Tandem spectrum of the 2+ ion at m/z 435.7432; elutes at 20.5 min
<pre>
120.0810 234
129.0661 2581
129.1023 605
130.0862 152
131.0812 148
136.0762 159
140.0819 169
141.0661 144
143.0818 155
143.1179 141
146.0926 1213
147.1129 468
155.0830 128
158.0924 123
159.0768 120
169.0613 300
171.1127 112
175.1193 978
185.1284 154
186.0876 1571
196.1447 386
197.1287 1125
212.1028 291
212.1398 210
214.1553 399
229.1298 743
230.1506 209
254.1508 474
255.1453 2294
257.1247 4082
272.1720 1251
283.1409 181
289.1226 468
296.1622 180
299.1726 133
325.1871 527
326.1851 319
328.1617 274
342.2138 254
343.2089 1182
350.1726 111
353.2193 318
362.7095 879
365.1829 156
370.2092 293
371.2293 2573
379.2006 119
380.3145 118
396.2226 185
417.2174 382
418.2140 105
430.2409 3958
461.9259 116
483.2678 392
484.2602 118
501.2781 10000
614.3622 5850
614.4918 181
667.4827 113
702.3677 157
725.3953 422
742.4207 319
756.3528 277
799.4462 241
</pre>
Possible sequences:
1) AGQIASAPR - confident
Mods: none; Chemical formula: C36H63N13O12; Calculated monoisotopic mass: 869.4719 Da; Error: -0.1 ppm; Intensity explained: 74%; Backbone bonds with an ion: 8 of 8; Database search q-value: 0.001
Matched peaks:
* 501.2781 = y5
* 614.3622 = y6
* 257.1247 = b3
* 430.2409 = y4
* 129.0661 = b2
* 255.1453 = y2-NH3
* 186.0876 = int GQ
* 272.1720 = y2
* 343.2089 = y3
* 175.1193 = y1
* 362.7095 = y7-H2O^2
* 229.1298 = a3
* 725.3953 = y7-NH3
* 483.2678 = y5-H2O
* 326.1851 = y3-NH3
* 742.4207 = y7
* 370.2092 = b4
* 342.2138 = a4
* 799.4462 = y8
* 185.1284 = int IA
* 131.0812 = int AS-CO
* 141.0661 = int AS-H2O
* 299.1726 = y6-NH3^2
* 158.0924 = y1-NH3
* 159.0768 = int AS

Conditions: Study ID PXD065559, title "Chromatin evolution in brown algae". The study surveys histone post-translational modifications across brown algae and an outgroup to trace chromatin evolution. Histones from fertile gametophytes of several species were profiled by mass spectrometry to identify modifications, alongside ChIP-seq and RNA-seq. Sample details: organism: Undaria pinnatifida; medium: Provasoli enriched seawater; extract: acid-extracted histones, in-gel trypsin digest; method: Orbitrap Astral, data-dependent acquisition. The proteins had been digested by trypsin. Fragmentation: HCD.